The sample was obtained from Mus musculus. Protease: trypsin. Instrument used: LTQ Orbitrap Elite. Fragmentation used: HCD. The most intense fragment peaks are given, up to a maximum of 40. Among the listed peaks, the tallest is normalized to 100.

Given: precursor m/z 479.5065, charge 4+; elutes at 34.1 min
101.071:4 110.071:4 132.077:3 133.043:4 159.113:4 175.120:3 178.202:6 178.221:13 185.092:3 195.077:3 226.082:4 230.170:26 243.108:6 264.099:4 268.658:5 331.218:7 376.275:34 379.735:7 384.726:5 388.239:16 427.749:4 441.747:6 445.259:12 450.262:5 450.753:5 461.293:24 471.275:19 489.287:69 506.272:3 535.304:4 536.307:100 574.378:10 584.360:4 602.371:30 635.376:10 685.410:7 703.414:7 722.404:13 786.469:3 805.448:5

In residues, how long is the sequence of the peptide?
It contains 13 residues.

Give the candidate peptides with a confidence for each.
[TMT6plex]-TGTLTTNQM[Oxidation]SVC[Carbamidomethyl]K[TMT6plex] (very high)

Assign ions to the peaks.
y2 at 536.31, b3 at 489.29, y1 at 376.28, b4 at 602.37, intact tag at 230.17, a3 at 461.29, b3-H2O at 471.28, b2 at 388.24, y4 at 722.40, y3 at 635.38, a4 at 574.38, b5 at 703.41, b1 at 331.22, b5-H2O at 685.41, int NQ at 243.11, y2^2 at 268.66, y5-CH4SO at 805.45, Imm-Q at 101.07, Imm-C(cam) at 133.04, b4-H2O at 584.36

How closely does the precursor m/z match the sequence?
Using the theoretical m/z of 479.5062, one obtains an error of +0.7 ppm.